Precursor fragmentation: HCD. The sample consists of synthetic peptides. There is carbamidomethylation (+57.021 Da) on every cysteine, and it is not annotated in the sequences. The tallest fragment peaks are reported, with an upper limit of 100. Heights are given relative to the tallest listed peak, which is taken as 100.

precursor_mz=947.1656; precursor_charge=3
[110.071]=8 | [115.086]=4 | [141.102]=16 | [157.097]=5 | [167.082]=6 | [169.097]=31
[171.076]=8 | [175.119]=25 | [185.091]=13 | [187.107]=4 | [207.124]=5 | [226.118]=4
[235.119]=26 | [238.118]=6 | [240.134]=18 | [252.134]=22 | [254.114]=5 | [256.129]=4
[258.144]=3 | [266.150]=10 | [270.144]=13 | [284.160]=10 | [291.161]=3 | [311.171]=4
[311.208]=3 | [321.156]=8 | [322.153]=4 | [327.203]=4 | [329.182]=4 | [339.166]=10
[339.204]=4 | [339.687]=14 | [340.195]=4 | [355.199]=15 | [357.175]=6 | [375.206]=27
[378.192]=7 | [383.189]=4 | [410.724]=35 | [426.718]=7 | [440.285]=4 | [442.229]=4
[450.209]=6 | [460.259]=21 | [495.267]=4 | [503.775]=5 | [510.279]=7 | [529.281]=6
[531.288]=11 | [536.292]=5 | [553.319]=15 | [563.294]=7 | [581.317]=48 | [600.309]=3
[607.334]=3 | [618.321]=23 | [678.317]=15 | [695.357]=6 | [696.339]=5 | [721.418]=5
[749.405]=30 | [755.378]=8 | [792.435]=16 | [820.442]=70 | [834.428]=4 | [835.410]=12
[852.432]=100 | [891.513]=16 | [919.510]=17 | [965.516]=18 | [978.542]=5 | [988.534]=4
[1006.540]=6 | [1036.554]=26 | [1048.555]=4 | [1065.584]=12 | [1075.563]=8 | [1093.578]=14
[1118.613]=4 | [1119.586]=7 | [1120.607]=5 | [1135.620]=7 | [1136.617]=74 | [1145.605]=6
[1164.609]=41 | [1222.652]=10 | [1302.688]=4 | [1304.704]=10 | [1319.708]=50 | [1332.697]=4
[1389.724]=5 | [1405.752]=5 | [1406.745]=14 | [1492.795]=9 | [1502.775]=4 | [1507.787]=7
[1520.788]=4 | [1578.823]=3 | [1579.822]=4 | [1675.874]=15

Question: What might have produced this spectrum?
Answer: RQGPAAPAAVSSAPATSPSVALPHSGALDR
Probability: 99%
Not ruled out: none

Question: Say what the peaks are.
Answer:
  110.07 immonium H
  141.10 internal PA-28
  157.10 internal SP-28
  167.08 internal SP-18
  169.10 internal PA
  175.12 y1
  185.09 internal SP
  187.11 internal VS
  207.12 internal PH-28
  226.12 internal GPA
  235.12 internal PH
  238.12 internal SAP-18
  240.13 internal PAA
  252.13 internal PAT-18
  256.13 internal SAP
  258.14 internal AVS
  266.15 y5^2
  270.14 internal PAT
  284.16 internal PSV
  291.16 b6^2
  311.17 internal AAPA
  322.15 internal PHS
  329.18 internal AAVS
  339.20 internal PAAV
  339.69 b7^2
  355.20 internal PSVA
  357.18 internal PATS
  375.21 b8^2
  378.19 y7^2
  410.72 b9^2
  426.72 y8^2
  450.21 internal PHSGA
  460.26 b10^2
  503.78 b11^2
  510.28 b5
  531.29 y5
  553.32 a6
  563.29 internal PHSGAL
  581.32 b6
  600.31 y6-18
  618.32 y6
  695.36 y14-17^2
  749.41 b8
  755.38 y7
  820.44 b9
  834.43 y8-18
  835.41 y8-17
  852.43 y8
  891.51 a10
  919.51 b10
  965.52 y9
  978.54 a11
  988.53 b11-18
  1006.54 b11
  1036.55 y10
  1065.58 a12
  1075.56 b12-18
  1093.58 b12
  1135.62 y11
  1136.62 a13
  1164.61 b13
  1222.65 y12
  1302.69 y13-17
  1304.70 a15
  1319.71 y13
  1332.70 b15
  1389.72 y14-17
  1406.75 y14
  1492.80 a17
  1502.78 b17-18
  1507.79 y15
  1520.79 b17
  1578.82 y16
  1579.82 y16 iso1
  1675.87 y17

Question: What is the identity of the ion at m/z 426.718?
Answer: The peak at m/z 426.718 comes from y8^2, that is, the last 8 residues (PHSGALDR), charge 2+.

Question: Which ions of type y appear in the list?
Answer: y1, y5, y6, y7, y8, y9, y10, y11, y12, y13, y14, y15, y16 and y17.

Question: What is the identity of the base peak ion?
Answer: mz=852.432; ion=y8; description=the last 8 residues (PHSGALDR), charge 1+

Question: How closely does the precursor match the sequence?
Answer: The error is +0.5 ppm relative to the theoretical m/z of 947.1652.